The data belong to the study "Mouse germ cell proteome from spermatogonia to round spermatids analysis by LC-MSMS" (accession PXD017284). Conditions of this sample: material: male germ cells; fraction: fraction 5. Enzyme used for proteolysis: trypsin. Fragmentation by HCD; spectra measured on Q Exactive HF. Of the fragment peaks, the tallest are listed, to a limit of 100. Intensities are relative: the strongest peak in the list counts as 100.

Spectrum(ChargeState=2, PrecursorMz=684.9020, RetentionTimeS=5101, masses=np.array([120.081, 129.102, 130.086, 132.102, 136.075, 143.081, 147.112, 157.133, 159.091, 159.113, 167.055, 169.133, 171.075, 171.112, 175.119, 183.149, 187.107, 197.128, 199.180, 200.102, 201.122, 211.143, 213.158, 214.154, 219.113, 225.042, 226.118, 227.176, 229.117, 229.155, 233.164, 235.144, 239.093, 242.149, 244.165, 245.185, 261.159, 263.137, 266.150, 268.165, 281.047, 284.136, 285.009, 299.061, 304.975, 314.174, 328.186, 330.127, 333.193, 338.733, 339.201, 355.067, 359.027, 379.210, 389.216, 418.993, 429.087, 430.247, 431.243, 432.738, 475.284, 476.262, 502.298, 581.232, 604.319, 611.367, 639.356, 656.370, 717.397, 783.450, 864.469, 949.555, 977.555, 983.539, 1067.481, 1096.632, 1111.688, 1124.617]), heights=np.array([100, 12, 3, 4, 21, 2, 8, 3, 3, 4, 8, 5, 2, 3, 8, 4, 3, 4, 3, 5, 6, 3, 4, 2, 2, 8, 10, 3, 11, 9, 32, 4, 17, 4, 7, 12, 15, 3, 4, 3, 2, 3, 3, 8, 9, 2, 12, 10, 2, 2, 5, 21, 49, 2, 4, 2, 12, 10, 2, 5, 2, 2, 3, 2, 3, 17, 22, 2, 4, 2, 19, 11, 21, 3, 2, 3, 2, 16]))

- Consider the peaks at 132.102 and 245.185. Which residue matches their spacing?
  Difference 113.083, in line with leucine or isoleucine (L/I) (residue mass 113.084).

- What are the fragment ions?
  132.102 is y1 +L, 245.185 is y2 +L, 611.367 is y10(2+), 261.159 is b2 +FL, 389.216 is b3 +Q, 502.298 is b4 +L, 639.356 is b5 +H, 864.469 is b7 +PQ, 432.738 is b7(2+), 977.555 is b8 +I, 1124.617 is b9 +F, 227.176 is y2-18, 233.164 is a2, 949.555 is a8, 1096.632 is a9, 214.154 is internal-LQ-28, 226.118 is internal-PQ, 242.149 is internal-LQ, 339.201 is internal-PQI, 379.210 is internal-QLH, 476.262 is internal-QLHP, 120.081 is Imm-F

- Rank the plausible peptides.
  FLQLHPQIFLL
Match confidence: near certain

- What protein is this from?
  Ubiquitin carboxyl-terminal hydrolase 40 (Usp40, Q8BWR4), residues 391 to 401.